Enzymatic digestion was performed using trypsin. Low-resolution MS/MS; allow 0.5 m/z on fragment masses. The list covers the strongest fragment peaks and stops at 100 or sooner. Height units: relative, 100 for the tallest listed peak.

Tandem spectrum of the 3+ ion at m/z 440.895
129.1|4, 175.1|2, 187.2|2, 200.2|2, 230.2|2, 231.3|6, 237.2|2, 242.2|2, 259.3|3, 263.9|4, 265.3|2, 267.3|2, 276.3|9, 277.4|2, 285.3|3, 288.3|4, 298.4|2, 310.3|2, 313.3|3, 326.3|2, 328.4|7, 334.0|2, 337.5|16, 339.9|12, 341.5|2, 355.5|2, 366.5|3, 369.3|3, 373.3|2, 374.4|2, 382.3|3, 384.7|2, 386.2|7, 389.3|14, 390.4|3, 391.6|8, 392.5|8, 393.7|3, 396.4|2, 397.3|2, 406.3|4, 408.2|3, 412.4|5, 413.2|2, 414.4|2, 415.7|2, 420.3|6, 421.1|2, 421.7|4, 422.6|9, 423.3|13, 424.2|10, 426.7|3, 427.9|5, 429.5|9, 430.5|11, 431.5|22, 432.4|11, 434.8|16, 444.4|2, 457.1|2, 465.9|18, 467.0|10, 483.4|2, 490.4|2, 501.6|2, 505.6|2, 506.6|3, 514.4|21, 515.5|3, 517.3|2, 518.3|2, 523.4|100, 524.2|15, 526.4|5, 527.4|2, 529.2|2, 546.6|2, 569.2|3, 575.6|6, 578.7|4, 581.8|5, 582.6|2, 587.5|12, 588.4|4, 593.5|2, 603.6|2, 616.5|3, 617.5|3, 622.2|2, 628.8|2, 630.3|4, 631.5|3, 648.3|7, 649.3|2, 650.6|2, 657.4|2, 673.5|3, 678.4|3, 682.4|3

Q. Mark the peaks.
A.
- 175.1: y1
- 288.3: y2
- 389.3: y3
- 526.4: y4
- 673.5: y5
- 337.5: y5 2+
- 430.5: y7 2+
- 465.9: y8 2+
- 523.4: y9 2+
- 587.5: y10 2+
- 276.3: b2
- 648.3: b6
- 514.4: y9-H2O 2+
- 390.4: y3 M+1
- 527.4: y4 M+1
- 649.3: b6 M+1

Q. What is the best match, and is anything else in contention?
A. {"FKDAGEFHTLR": "99%"}

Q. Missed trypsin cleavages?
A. 1 missed: after K2.

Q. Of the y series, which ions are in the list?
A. y1, y2, y3, y4, y5, y7, y8, y9 and y10.

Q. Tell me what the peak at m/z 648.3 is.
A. Assignment for m/z 648.3: b6, i.e. the first 6 residues (FKDAGE), charge 1+.

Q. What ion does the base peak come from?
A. The ion y9 2+ gives the peak at m/z 523.4; it corresponds to the last 9 residues (DAGEFHTLR), charge 2+.